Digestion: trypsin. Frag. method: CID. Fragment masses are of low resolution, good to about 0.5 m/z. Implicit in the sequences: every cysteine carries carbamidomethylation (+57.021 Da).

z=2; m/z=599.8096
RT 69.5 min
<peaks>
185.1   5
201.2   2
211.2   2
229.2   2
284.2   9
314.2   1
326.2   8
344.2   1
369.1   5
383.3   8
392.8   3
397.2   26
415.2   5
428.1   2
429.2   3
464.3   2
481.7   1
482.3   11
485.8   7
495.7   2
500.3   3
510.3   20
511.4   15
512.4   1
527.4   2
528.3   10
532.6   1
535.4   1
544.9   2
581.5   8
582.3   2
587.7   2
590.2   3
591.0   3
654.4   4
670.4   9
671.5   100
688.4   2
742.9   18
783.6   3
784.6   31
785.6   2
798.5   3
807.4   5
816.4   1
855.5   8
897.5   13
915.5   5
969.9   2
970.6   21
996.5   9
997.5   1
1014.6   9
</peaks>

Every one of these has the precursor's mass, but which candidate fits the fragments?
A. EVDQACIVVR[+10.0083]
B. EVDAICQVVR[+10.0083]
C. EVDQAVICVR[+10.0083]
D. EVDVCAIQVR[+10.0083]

B

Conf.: 99%
Matched peaks: y1+ at 185.1, a2+ at 201.2, b2-H2O+ at 211.2, b2+ at 229.2, y2+ at 284.2, b3-H2O+ at 326.2, b3+ at 344.2, y3+ at 383.3, y6++ at 392.8, b4-H2O+ at 397.2, b4+ at 415.2, y8++ at 485.8, a5+ at 500.3, b5-H2O+ at 510.3, y4+ at 511.4, y4+ isotope at 512.4, b5+ at 528.3, prec-H2O++ at 591.0, y5-NH3+ at 654.4, b6-H2O+ at 670.4, y5+ at 671.5, b6+ at 688.4, y6+ at 784.6, y6+ isotope at 785.6, b7-H2O+ at 798.5, b7+ at 816.4, y7+ at 855.5, b8-H2O+ at 897.5, b8+ at 915.5, y8+ at 970.6, b9-H2O+ at 996.5, b9+ at 1014.6